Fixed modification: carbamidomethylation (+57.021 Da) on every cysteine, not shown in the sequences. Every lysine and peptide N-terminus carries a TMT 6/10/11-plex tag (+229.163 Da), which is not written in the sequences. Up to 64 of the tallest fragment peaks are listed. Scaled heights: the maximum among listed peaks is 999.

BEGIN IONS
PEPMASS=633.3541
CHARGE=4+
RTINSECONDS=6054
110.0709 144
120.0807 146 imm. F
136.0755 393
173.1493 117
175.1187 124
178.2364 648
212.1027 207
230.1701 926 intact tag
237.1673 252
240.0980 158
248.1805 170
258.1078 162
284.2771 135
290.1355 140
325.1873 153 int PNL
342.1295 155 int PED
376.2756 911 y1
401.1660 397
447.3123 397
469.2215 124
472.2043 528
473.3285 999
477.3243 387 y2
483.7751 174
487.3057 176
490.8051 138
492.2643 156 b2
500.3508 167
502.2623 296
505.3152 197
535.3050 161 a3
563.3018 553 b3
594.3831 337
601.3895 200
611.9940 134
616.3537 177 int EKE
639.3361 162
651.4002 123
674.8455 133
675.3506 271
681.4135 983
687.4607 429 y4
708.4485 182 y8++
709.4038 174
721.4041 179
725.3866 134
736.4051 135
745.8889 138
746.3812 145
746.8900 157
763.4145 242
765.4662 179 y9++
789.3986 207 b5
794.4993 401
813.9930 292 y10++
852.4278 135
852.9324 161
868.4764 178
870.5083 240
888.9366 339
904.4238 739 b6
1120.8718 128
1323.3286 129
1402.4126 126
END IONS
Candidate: FDAPEDPNLEKEPLTK
Conf.: 0.99
PTMs: only the fixed ones
Theoretical neutral mass: 2529.3935 Da
Precursor mass error: -2.5 ppm
Matched intensity: 33%
Bond coverage: 9 of 15
Neutral mass: 2529.387 Da
Order taken from the database: F1-D2, P4-E5, L9-E12, P13-L14

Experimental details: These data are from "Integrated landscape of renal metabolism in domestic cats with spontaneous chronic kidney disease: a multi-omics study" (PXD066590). Material from Felis catus was analysed. Conditions of this sample: material: kidney medulla. For digestion, trypsin was used. Run on Orbitrap Fusion Lumos.